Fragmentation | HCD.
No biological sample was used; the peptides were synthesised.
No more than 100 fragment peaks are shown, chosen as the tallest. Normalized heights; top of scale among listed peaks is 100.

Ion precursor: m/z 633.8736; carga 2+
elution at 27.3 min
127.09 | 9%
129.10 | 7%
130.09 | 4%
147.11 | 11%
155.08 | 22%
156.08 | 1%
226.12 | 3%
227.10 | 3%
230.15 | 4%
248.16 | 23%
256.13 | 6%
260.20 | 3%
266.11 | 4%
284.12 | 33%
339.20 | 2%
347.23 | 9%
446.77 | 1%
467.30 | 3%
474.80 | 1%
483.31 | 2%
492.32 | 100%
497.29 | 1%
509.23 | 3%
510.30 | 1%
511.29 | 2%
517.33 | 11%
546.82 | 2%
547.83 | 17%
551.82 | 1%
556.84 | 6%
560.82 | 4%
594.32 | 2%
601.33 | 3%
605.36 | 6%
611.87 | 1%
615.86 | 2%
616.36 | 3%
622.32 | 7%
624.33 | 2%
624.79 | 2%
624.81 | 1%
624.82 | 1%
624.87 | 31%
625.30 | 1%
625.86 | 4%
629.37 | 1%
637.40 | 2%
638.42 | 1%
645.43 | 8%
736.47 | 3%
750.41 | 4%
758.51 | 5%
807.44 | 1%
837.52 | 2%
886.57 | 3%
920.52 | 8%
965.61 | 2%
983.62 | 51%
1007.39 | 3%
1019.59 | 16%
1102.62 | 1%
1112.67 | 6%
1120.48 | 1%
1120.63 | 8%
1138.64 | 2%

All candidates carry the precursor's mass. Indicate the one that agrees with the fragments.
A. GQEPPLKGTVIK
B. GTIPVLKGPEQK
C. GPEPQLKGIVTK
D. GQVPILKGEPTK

The answer is C.

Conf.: firm, 99%
Fragment ions: 127.09 -> a(2)+ | 129.10 -> y(1)-H2O+ | 130.09 -> y(1)-NH3+ | 147.11 -> y(1)+ | 155.08 -> b(2)+ | 226.12 -> internal PQ | 227.10 -> internal PE | 230.15 -> y(2)-H2O+ | 248.16 -> y(2)+ | 256.13 -> a(3)+ | 266.11 -> b(3)-H2O+ | 284.12 -> b(3)+ | 339.20 -> internal PQL | 347.23 -> y(3)+ | 467.30 -> internal PQLK | 483.31 -> y(9)-H2O++ | 492.32 -> y(9)++ | 509.23 -> b(5)+ | 510.30 -> b(10)++ | 517.33 -> y(5)+ | 547.83 -> y(10)-H2O++ | 551.82 -> b(11)-H2O++ | 556.84 -> y(10)++ | 560.82 -> b(11)++ | 594.32 -> a(6)+ | 605.36 -> y(11)++ | 622.32 -> b(6)+ | 624.87 -> precursor-H2O++ | 637.40 -> internal PQLKGI | 645.43 -> y(6)+ | 750.41 -> b(7)+ | 758.51 -> y(7)+ | 807.44 -> b(8)+ | 886.57 -> y(8)+ | 920.52 -> b(9)+ | 965.61 -> y(9)-H2O+ | 983.62 -> y(9)+ | 1019.59 -> b(10)+ | 1102.62 -> b(11)-H2O+ | 1112.67 -> y(10)+ | 1120.63 -> b(11)+